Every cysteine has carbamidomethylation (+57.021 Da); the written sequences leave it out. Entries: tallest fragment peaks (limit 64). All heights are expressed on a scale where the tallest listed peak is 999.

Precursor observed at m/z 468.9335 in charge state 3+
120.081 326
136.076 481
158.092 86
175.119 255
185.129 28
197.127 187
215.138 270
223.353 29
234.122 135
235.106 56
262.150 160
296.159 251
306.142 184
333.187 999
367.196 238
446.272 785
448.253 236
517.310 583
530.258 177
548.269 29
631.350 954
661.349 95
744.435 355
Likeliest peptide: ELAAYLLNALASR
P(correct): 0.99
Precursor error: +1.0 ppm
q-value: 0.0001
Protein match: Ribosomal RNA small subunit methyltransferase C (rsmC, Q88PT7)
Protein positions: 80-92
Residues whose order the peaks leave open: E1-Y5
Ion assignments:
immonium Y 136.08
y1-NH3 158.09
y1 175.12
int LA 185.13
a2 215.14
int AY 235.11
y2 262.15
b3-H2O 296.16
int AAY 306.14
y3 333.19
b4-H2O 367.20
y4 446.27
y5 517.31
b5-H2O 530.26
b5 548.27
y6 631.35
b6 661.35
y7 744.44

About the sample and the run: Organism of origin: Pseudomonas putida KT2440. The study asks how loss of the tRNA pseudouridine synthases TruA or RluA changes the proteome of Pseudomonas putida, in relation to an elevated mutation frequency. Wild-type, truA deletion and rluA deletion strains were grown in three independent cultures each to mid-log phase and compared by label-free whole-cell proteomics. Recorded for this sample: strain: PaW85 (KT2440 isogenic); material: whole cells; genotype: truA deletion; medium: M9 glucose + casamino acids; time: mid-log phase. Enzymatic digestion was performed using trypsin. Measurements were performed with LTQ Orbitrap XL as the instrument.